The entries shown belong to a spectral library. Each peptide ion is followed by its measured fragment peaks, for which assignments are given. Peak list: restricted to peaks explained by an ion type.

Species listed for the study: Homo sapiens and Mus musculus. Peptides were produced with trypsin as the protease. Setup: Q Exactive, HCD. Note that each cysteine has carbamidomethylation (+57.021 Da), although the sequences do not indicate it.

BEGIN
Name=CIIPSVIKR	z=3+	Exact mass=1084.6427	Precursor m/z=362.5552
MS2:
84.081|17 = immonium K-NH3
86.097|100 = immonium L/I
133.043|16 = a1+
157.098|5 = internal-PS-CO
158.093|3 = y1-NH3+
175.119|27 = y1+
183.149|5 = internal-IP-CO
185.093|4 = internal-PS
199.180|13 = internal-II-CO
208.653|4 = y3++
211.145|4 = internal-IP
227.176|3 = internal-II
246.127|48 = a2+
274.122|17 = b2+
301.703|5 = y5++
303.213|14 = y2+
341.224|3 = y6-H2O++
350.229|85 = y6++
356.551|4 = prec-H2O+++
387.207|7 = b3+
406.772|11 = y7++
416.299|24 = y3+
515.371|11 = y4+
602.399|26 = y5+
699.451|25 = y6+
END
How sure: firm